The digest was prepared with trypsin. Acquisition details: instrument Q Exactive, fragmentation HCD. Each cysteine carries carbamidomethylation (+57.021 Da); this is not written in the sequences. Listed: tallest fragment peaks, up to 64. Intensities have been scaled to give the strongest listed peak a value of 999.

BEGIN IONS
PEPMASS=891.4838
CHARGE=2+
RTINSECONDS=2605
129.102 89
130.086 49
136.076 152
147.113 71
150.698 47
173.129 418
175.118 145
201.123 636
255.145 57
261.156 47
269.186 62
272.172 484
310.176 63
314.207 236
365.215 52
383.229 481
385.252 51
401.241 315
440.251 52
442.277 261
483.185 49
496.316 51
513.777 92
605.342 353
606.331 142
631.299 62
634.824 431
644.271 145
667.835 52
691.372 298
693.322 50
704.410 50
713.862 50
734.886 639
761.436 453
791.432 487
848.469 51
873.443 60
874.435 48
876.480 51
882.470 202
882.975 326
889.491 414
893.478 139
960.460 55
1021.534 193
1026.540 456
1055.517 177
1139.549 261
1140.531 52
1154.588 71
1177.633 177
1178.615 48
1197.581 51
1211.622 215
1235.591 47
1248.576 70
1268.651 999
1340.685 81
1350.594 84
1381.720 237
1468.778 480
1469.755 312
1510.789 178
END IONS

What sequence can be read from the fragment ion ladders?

The 2+ precursor ion, m/z 891.4838, has neutral mass 1780.953 Da.

y series, C-terminal end first, starting from the mass of water plus a proton (19.018):
y1 175.118: +156.100 = R
y2 272.172: +97.054 = P
y3 385.252: +113.080 = L/I
y4 442.277: +57.025 = G
y5 605.342: +163.065 = Y
y6 704.410: +99.068 = V
y7 761.436: +57.026 = G
y8 889.491: +128.055 = Q
y9 1026.540: +137.049 = H
y10 1154.588: +128.048 = Q
y11 1211.622: +57.034 = G
y12 1268.651: +57.029 = G
y13 1381.720: +113.069 = L/I
The gap from the last y ion to the whole peptide (MH+) is 400.24, which corresponds to an unread stretch

b ladder (N-terminus first), start = proton (1.007):
b2 201.123: +200.116 = perhaps L/I + S, or T + V (order unknown)
b3 314.207: +113.084 = L/I
b4 401.241: +87.034 = S
b ion 893.478: +492.237 = an unread stretch
b ion 1021.534: +128.056 = Q
b ion 1177.633: +156.099 = perhaps R, or G + V (order unknown)
b ion 1340.685: +163.052 = Y
b ion 1510.789: +170.104 = perhaps A + V, or G + L/I (order unknown)
From the end of the b ladder to the whole peptide (MH+, less water): 253.16 = perhaps P + R (order unknown)

What the steps support is <gap 200.116>LSLGGQHQGVYGLPR; they leave the rest open. Mass does not tell L from I, so L stands for either.

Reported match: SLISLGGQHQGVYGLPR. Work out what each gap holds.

SL accounts for the 200.116 gap (calc. 200.116).
The whole peptide comes to 1780.958 Da, against 1780.953 measured.

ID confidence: confident
Explained peaks: 136.076 is imm(Y), 173.129 is a2, 175.118 is y1, 201.123 is b2, 255.145 is y2-NH3, 272.172 is y2, 314.207 is b3, 383.229 is b4-H2O, 385.252 is y3, 401.241 is b4, 442.277 is y4, 496.316 is b5-H2O, 513.777 is y9^2, 605.342 is y5, 634.824 is y12^2, 691.372 is y13^2, 704.410 is y6, 734.886 is y14^2, 761.436 is y7, 791.432 is y15^2, 882.470 is p-H2O^2, 882.975 is p-NH3^2, 889.491 is y8, 893.478 is b9, 1021.534 is b10, 1026.540 is y9, 1154.588 is y10, 1177.633 is b12, 1211.622 is y11, 1268.651 is y12, 1340.685 is b13, 1381.720 is y13, 1468.778 is y14, 1510.789 is b15